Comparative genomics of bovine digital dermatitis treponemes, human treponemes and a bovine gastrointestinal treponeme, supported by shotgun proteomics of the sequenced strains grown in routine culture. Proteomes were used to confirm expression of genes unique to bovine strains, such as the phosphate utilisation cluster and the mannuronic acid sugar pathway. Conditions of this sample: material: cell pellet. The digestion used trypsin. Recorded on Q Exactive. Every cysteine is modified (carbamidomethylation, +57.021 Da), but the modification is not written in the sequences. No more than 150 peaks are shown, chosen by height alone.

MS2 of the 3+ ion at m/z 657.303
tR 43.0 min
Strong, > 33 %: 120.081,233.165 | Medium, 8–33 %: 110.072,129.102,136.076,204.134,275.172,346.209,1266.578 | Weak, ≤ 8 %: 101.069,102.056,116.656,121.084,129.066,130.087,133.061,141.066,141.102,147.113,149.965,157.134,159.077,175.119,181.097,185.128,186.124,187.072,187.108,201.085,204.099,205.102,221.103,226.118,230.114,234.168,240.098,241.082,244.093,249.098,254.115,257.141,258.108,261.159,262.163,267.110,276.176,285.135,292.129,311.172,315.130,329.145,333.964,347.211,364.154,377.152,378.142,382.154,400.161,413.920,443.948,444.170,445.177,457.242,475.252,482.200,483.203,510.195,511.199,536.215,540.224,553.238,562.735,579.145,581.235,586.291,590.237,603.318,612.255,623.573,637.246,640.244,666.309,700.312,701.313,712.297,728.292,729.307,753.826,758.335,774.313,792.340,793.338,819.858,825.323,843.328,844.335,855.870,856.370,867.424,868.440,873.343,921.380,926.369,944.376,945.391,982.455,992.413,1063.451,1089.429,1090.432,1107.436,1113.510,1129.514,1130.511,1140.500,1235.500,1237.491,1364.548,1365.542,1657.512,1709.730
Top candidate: FIADQEHFDTYQEAAGK (very strong)
Calculated monoisotopic mass: 1968.8854 Da
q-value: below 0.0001
From protein: peptidylprolyl isomerase (FUT82_07790, A0A0B7GSI1)
Residues whose order the peaks leave open: F1-I2, D4-E6, T10-Q12
Assignments:
102.056: imm(E)
110.072: imm(H)
120.081: imm(F)
121.084: imm(F) 13C
129.066: internal AG
129.102: y1-H2O
130.087: y1-NH3
136.076: imm(Y)
147.113: y1
157.134: internal IA-CO
159.077: internal AD-CO
185.128: internal IA
186.124: y2-H2O
187.072: internal AD
187.108: y2-NH3
201.085: internal EA
204.134: y2
230.114: internal QE-CO
233.165: a2
234.168: a2 13C
240.098: internal QE-H2O
244.093: internal DQ
249.098: internal EH-H2O
257.141: internal HF-CO
258.108: internal QE
261.159: b2
262.163: b2 13C
267.110: internal EH
275.172: y3
276.176: y3 13C
285.135: internal HF
292.129: internal YQ
315.130: internal ADQ
329.145: internal QEA
346.209: y4
347.211: y4 13C
364.154: internal FDT
400.161: internal HFD
444.170: internal ADQE
445.177: internal ADQE 13C
457.242: y5-H2O
475.252: y5
510.195: internal DQEH
511.199: internal DQEH 13C
753.826: y13-NH3++
819.858: y14++
867.424: y8
982.455: y9
1129.514: y10
1130.511: y10 13C
1266.578: y11
1709.730: y15